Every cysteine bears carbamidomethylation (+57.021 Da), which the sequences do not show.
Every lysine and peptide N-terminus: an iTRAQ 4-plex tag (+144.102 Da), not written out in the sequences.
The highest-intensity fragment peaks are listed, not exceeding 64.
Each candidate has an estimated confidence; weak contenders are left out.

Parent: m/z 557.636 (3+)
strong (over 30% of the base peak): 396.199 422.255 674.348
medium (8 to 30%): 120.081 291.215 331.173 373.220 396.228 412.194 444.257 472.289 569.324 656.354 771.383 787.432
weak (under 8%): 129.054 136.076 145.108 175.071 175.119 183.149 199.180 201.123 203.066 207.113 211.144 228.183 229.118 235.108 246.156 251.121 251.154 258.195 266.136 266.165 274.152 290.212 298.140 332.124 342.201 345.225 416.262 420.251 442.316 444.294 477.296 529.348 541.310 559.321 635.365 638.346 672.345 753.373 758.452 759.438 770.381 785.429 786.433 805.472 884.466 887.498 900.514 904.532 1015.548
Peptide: EVVSDLIDSFMK
Estimated confidence: near certain
Modifications: only the fixed ones; Cleavages seen: 11 of 11; Protein: A-kinase anchor protein 3 (Akap3, O88987); Protein's organism: Mus musculus; Observed mass: 1669.886 Da; Order not fixed by the main ion series: none
Identified fragments:
674.348  b(5)
422.255  y(2)
291.215  y(1)
787.432  b(6)
771.383  y(5)
656.354  y(4)
120.081  immonium F
472.289  b(3)
373.220  b(2)
569.324  y(3)
274.152  b(1)
753.373  y(5)-H2O
145.108  intact tag
229.118  internal DL
759.438  a(6)
559.321  b(4)
207.113  internal SF-CO
541.310  b(4)-H2O
201.123  internal DL-CO
444.294  a(3)
175.071  internal SD-CO
345.225  a(2)
203.066  internal SD
235.108  internal SF
342.201  internal DLI
900.514  b(7)
246.156  a(1)
1015.548  b(8)
638.346  y(4)-H2O
884.466  y(6)

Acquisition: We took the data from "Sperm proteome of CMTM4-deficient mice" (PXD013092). Sample species: Mus musculus. Sample conditions: material: sperm; itraq mix: Cmtm4 knockout and wild type. The protease used was trypsin. The mass spectrometer used for acquisition was Q Exactive.